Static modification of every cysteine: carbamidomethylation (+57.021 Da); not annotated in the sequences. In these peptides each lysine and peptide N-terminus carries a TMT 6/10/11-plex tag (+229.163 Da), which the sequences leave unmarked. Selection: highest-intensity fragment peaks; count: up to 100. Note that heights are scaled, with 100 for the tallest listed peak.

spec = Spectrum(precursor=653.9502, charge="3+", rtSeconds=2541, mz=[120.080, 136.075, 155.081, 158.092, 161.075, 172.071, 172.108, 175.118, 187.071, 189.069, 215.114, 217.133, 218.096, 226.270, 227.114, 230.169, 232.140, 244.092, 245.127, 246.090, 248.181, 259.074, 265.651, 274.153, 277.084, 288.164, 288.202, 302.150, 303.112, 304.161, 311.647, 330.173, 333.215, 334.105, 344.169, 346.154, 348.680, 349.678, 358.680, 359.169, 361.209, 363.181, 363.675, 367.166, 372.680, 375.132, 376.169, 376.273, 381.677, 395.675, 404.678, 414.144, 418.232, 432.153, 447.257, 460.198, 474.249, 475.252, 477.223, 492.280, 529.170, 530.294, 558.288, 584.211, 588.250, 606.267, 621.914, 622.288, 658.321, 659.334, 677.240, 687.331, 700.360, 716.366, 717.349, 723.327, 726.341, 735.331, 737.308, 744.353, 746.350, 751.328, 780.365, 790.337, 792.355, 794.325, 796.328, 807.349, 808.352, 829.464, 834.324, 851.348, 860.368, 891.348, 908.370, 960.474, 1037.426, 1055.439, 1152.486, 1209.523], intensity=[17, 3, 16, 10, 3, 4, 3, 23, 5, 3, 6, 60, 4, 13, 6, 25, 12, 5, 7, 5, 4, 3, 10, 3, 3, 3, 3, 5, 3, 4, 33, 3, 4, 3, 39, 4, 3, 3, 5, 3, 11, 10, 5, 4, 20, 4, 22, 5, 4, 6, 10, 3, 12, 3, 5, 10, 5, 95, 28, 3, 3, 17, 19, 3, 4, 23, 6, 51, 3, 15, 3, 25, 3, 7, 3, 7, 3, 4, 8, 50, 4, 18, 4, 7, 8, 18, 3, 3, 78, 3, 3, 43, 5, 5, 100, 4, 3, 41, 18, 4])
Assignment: MGGM[Oxidation]EGPFGGGMENMGR
Conf.: 99%
PTMs: oxidation on M4
Molecular formula: C76[13C]4H127N22[15N]O26S4
Calculated mass: 1958.8310 Da
From protein: Heterogeneous nuclear ribonucleoprotein M (HNRNPM, P52272)
Residues: 346-362
Taxon: Homo sapiens
Order not fixed by the main ion series: none
Ions assigned:
120.080 F immonium
155.081 GP internal
158.092 y1-NH3
161.075 GM-CO internal
172.071 GGG internal
175.118 y1
187.071 EG internal
189.069 GM internal
215.114 y2-NH3
217.133 PF-CO internal
218.096 NM-CO internal
230.169 intact tag
232.140 y2
244.092 EN internal
245.127 PF internal
246.090 NM internal
259.074 M[Oxidation]E-H2O internal
277.084 M[Oxidation]E internal
302.150 GPF internal
303.112 NMG internal
333.215 a1
334.105 GM[Oxidation]E internal
346.154 y3-NH3
359.169 GPFG internal
361.209 b1
363.181 y3
375.132 MEN internal
418.232 b2
432.153 GMEN internal
447.257 a3
460.198 y4-NH3
475.252 b3
477.223 y4
558.288 b4-CH4SO
588.250 y5-H2O
606.267 y5
622.288 b4
687.331 b5-CH4SO
737.308 y6
744.353 b6-CH4SO
751.328 b5
790.337 b6-H2O
794.325 y7
808.352 b6
834.324 y8-NH3
851.348 y8
891.348 y9-NH3
908.370 y9
1037.426 y10-H2O
1055.439 y10
1152.486 y11
1209.523 y12

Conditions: Taxonomy: Homo sapiens. The sample: strain: SaOS-2; material: osteosarcoma cells; tmt mix: MST4 overexpression and empty vector control, three replicates each. The proteins underwent trypsin digestion. Fragmentation: HCD; instrument: Orbitrap Fusion.